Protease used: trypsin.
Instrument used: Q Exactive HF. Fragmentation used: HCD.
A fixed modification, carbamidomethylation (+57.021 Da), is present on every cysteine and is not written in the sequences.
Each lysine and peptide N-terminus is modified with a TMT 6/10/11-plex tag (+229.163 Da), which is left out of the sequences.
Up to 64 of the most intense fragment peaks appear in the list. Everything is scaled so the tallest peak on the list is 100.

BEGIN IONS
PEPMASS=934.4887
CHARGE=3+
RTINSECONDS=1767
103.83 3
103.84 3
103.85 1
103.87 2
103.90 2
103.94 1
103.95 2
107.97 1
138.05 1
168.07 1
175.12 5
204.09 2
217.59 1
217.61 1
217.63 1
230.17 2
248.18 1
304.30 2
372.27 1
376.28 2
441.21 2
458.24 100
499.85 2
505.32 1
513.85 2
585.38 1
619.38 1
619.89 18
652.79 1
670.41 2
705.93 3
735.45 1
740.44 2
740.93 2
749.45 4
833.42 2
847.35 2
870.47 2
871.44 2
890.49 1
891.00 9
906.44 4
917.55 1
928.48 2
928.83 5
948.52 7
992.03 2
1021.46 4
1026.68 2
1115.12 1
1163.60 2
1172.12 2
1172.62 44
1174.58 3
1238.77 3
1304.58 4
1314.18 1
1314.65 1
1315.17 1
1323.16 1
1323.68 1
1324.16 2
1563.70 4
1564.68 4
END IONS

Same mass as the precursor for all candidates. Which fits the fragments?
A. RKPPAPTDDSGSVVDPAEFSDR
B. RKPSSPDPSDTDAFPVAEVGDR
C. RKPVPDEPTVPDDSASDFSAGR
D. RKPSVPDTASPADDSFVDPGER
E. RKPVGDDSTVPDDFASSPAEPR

RKPSVPDTASPADDSFVDPGER, choice D.

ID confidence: 99%
Annotated peaks: y1 = 175.12; tag ion = 230.17; b2(2+) = 372.27; y4-NH3 = 441.21; y4 = 458.24; b5(2+) = 513.85; b7(2+) = 619.89; y12(2+) = 652.79; b8(2+) = 670.41; b9(2+) = 705.93; b10-H2O(2+) = 740.44; b10-NH3(2+) = 740.93; b10(2+) = 749.45; b13(2+) = 891.00; y8 = 906.44; parent-H2O(3+) = 928.48; parent-NH3(3+) = 928.83; b14(2+) = 948.52; b15(2+) = 992.03; y9 = 1021.46; b5 = 1026.68; b17(2+) = 1115.12; b18-H2O(2+) = 1163.60; b18(2+) = 1172.62; b7 = 1238.77; y12 = 1304.58; b21(2+) = 1314.18; y15 = 1563.70